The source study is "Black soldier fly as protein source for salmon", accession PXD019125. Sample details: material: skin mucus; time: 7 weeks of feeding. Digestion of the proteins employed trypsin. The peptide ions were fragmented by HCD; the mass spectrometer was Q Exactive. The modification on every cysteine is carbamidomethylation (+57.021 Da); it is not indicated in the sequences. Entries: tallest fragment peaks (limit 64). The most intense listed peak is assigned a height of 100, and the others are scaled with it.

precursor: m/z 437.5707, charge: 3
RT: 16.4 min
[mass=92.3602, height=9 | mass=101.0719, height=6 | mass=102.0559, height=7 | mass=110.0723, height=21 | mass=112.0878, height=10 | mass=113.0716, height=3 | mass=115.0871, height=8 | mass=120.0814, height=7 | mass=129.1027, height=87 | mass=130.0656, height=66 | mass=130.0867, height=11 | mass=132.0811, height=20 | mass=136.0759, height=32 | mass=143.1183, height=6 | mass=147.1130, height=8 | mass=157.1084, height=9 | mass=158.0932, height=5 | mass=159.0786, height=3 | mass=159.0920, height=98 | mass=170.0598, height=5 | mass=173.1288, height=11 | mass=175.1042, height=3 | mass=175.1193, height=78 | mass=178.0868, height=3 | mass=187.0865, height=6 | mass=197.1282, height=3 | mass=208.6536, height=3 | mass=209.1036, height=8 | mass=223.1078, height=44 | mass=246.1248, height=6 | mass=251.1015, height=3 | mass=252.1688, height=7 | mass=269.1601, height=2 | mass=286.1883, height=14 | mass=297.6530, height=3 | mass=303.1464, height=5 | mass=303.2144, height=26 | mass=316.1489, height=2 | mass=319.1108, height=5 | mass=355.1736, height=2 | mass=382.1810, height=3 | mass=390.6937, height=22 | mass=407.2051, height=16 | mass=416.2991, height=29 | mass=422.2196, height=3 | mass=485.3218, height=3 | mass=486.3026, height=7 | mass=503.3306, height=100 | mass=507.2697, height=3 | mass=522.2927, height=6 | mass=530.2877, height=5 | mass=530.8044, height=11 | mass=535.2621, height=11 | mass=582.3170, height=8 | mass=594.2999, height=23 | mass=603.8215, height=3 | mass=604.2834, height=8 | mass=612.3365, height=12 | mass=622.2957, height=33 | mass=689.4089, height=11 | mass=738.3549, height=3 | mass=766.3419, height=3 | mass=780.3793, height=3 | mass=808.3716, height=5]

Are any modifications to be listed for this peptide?
None.

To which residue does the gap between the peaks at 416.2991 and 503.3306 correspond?
A gap of 87.0315 fits serine (S), residue mass 87.0320.

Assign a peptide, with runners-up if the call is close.
SYRQSWSLKR (confidence 99%)

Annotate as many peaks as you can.
175.1193 [y1]; 303.2144 [y2]; 416.2991 [y3]; 208.6536 [y3++]; 503.3306 [y4]; 252.1688 [y4++]; 689.4089 [y5]; 530.8044 [y8++]; 612.3365 [y9++]; 251.1015 [b2]; 407.2051 [b3]; 535.2621 [b4]; 622.2957 [b5]; 808.3716 [b6]; 157.1084 [y1-H2O]; 158.0932 [y1-NH3]; 286.1883 [y2-NH3]; 485.3218 [y4-H2O]; 486.3026 [y4-NH3]; 522.2927 [y8-NH3++]; 603.8215 [y9-NH3++]; 604.2834 [b5-H2O]; 223.1078 [a2]; 507.2697 [a4]; 594.2999 [a5]; 780.3793 [a6]; 101.0719 [imm. Q]; 112.0878 [imm. R-NH3]; 136.0759 [imm. Y]; 159.0920 [imm. W]